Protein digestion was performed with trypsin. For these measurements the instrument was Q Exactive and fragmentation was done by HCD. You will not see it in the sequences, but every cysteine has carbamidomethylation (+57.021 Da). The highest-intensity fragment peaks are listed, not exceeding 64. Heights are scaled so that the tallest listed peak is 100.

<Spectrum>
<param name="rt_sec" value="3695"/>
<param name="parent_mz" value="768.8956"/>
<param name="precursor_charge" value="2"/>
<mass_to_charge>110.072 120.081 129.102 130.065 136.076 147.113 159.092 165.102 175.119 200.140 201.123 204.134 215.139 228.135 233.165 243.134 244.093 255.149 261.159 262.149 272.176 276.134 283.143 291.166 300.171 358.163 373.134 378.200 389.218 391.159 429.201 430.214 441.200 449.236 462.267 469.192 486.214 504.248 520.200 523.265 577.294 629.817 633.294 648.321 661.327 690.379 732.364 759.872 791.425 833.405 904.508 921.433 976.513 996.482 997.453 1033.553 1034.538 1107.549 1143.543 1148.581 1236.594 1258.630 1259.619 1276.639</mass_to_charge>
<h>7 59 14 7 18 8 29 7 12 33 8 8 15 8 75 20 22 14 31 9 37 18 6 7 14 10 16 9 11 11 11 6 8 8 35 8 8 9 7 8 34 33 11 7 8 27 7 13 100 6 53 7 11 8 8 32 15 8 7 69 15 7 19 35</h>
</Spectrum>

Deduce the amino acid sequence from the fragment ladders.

The precursor appears at m/z 768.8956 with charge 2+; its neutral mass is 1535.777 Da.

Reading the y ions from the C-terminus, with water plus a proton (19.018) as the start:
y1 175.119: +156.101 = R
y2 262.149: +87.030 = S
y4 462.267: +200.118 = a gap, perhaps L/I + S, or T + V
y5 577.294: +115.027 = D
y6 690.379: +113.085 = L/I
y7 791.425: +101.046 = T
y8 904.508: +113.083 = L/I
y9 1033.553: +129.045 = E
y10 1148.581: +115.028 = D
y11 1276.639: +128.058 = Q
From the last y ion up to MH+: 260.14 = a gap, perhaps F + L/I

In the b series, reading runs from the N-terminus and begins at a proton (1.007):
b2 261.159: +260.152 = a gap, perhaps F + L/I
b3 389.218: +128.059 = Q
b4 504.248: +115.030 = D
b5 633.294: +129.046 = E

Sequence with mass gaps: [260.152]QDELTLD[200.118]SR. L stands for leucine or isoleucine, which have the same mass.

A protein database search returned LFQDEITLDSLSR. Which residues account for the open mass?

260.152 Da is LF, whose residues add up to 260.152.
200.118 Da is SL, whose residues add up to 200.116.
Whole peptide: calculated 1535.783 Da, measured 1535.777.

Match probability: 99%
Peak assignments: 120.081 Imm-F | 175.119 y1 | 201.123 internal SL | 215.139 internal IT | 233.165 a2 | 243.134 internal EI | 244.093 internal QD | 261.159 b2 | 262.149 y2 | 276.134 internal FQ | 358.163 internal DEI | 373.134 internal QDE | 389.218 b3 | 391.159 internal FQD | 462.267 y4 | 504.248 b4 | 577.294 y5 | 629.817 y11-H2O++ | 633.294 b5 | 690.379 y6 | 791.425 y7 | 904.508 y8 | 1033.553 y9 | 1148.581 y10 | 1258.630 b11-NH3 | 1259.619 y11-NH3 | 1276.639 y11